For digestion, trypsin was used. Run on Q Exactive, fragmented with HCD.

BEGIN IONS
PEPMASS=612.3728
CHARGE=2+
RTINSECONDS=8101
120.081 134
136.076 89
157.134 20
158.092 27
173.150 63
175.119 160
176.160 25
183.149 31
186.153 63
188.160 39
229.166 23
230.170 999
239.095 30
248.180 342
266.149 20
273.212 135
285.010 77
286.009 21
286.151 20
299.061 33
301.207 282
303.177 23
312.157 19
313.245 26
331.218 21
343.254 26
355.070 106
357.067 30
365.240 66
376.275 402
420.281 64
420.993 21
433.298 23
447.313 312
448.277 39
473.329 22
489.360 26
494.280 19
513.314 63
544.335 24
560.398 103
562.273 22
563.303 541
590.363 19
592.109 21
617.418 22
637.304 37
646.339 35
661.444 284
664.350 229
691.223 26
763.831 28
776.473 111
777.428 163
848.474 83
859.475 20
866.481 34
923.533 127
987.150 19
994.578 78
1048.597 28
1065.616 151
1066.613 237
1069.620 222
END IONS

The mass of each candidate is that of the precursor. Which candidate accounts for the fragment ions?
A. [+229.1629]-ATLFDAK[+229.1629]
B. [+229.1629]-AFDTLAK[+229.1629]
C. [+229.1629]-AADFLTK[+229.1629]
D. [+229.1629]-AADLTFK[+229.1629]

B, namely [+229.1629]-AFDTLAK[+229.1629].

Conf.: firm
Annotation: 230.170 is whole tag; 563.303 is b3; 376.275 is y1; 447.313 is y2; 661.444 is y4; 301.207 is b1; 664.350 is b4; 777.428 is b5; 273.212 is a1; 120.081 is imm(F); 923.533 is y6; 776.473 is y5; 560.398 is y3; 848.474 is b6; 420.281 is a2; 448.277 is b2; 646.339 is b4-H2O